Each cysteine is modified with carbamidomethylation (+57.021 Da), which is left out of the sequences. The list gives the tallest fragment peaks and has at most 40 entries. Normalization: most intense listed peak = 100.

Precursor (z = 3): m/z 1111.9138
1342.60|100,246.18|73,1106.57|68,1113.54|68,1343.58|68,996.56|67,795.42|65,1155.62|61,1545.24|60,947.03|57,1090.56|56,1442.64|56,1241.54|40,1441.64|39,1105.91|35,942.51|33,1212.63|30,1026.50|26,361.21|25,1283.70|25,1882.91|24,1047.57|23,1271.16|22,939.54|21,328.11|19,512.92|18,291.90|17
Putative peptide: LLETDEKLNVKPALAEKVTESDDGLTYDVK
Match probability: 90%
Modified residues: none
Calculated mass: 3332.7239 Da
Mass error: -1.3 ppm
Intensity explained: 66%
Protein's organism: Bacillus atrophaeus
Observed mass: 3332.720 Da
Residues the ladder does not order: L1-L8, N9-V10, P12-A13, L14-K17, E20-D22, G24-Y27, V29-K30
Fragment assignments: y2 = 246.18, y3 = 361.21, y7 = 795.42, b8 = 942.51, b17++ = 947.03, b18++ = 996.56, precursor-H2O+++ = 1105.91, b10 = 1155.62, b22++ = 1212.63, y11 = 1241.54, b11 = 1283.70, y12 = 1342.60, y13 = 1441.64, y13 M+1 = 1442.64, y28-H2O++ = 1545.24, y17 = 1882.91

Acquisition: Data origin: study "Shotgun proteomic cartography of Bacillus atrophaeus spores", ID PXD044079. The sample was prepared from Bacillus atrophaeus ATCC 9372. The peptides come from proteins digested with trypsin. Note that the instrument was Q Exactive HF.